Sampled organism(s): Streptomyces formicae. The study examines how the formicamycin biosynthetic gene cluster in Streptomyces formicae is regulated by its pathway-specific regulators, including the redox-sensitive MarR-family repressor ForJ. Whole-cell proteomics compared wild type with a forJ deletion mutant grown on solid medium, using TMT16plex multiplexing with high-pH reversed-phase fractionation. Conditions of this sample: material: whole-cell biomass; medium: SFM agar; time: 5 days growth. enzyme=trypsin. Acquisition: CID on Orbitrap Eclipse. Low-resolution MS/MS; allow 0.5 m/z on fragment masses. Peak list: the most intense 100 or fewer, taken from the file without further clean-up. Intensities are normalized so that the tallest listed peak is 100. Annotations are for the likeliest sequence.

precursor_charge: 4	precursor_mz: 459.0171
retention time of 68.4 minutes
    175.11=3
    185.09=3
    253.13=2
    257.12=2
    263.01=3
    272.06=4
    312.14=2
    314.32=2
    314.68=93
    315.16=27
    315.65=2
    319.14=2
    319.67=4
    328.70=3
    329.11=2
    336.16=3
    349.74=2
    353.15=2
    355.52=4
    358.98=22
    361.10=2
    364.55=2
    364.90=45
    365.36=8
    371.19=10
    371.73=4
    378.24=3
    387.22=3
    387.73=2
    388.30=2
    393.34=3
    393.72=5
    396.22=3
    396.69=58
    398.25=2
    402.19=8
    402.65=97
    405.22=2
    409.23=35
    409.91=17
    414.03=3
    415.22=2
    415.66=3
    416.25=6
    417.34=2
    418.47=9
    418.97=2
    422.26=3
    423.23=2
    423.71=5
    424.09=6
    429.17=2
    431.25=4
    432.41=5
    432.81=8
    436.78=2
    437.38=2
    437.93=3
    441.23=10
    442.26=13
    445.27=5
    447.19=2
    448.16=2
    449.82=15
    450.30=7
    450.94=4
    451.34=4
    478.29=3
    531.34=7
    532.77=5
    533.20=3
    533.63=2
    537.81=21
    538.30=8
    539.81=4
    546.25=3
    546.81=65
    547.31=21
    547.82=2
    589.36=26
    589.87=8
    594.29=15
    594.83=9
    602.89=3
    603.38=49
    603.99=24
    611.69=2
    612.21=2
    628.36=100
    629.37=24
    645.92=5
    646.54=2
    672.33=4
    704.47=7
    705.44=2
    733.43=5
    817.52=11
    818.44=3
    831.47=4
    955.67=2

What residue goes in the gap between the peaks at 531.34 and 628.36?
The step is 97.02; proline (P) has residue mass 97.05 and matches it.

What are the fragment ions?
175.11 -> y1+, 531.34 -> y4+, 628.36 -> y5+, 314.68 -> y5++, 371.19 -> y6++, 539.81 -> y9++, 589.36 -> y10++, 645.92 -> y11++, 442.26 -> b1+, 546.81 -> b7++, 364.90 -> b7+++, 603.38 -> b8++, 402.65 -> b8+++, 537.81 -> b7-H2O++, 594.29 -> b8-H2O++, 629.37 -> y5+ M+1

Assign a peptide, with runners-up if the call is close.
(tmtpro)-HTLVAEHLPAVWR [99%]

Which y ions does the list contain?
y1, y4, y5, y6, y9, y10 and y11.

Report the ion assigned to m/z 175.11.
The identity of the m/z 175.11 peak is y1+: the last residue (R), charge 1+.

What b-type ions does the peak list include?
b1, b7 and b8.

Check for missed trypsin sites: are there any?
The peptide contains none.